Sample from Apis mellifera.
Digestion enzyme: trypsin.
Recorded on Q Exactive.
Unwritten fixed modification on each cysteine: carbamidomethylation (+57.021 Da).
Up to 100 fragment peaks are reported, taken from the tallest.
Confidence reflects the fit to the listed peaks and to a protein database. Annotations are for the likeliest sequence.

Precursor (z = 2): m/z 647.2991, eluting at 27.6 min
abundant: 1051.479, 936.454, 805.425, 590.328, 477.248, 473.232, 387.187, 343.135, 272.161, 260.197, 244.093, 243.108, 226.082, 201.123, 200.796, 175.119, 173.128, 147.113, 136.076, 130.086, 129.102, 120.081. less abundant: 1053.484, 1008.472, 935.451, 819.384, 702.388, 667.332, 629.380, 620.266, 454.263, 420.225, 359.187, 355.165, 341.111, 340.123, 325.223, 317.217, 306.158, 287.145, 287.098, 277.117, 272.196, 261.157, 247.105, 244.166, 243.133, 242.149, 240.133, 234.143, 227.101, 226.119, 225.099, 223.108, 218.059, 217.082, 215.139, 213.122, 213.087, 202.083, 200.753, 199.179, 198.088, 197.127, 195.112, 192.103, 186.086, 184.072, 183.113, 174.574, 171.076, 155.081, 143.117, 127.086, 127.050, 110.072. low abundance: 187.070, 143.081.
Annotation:
129.102,y1-H2O
130.086,y1-NH3
147.113,y1
225.099,b3-H2O
226.082,b3-NH3
243.108,b3
244.093,GAD internal
260.197,y2
340.123,b4-H2O
341.111,b4-NH3
420.225,y3
477.248,y4
590.328,y5
805.425,y7
936.454,y8
1051.479,y9
Top hit: NGADMSQLGCLK (confidence 99%)
Formula: C51H88N16O19S2
Precursor error: -1.3 ppm
Backbone bonds with an ion: 8 of 11
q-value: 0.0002
Source protein: Odorant binding protein 2 precursor (Obp2, A0A8U0WQ64)
Location: 59-70
Protein's organism: Apis mellifera
Stretches of unproven order: N1-A3, S6-Q7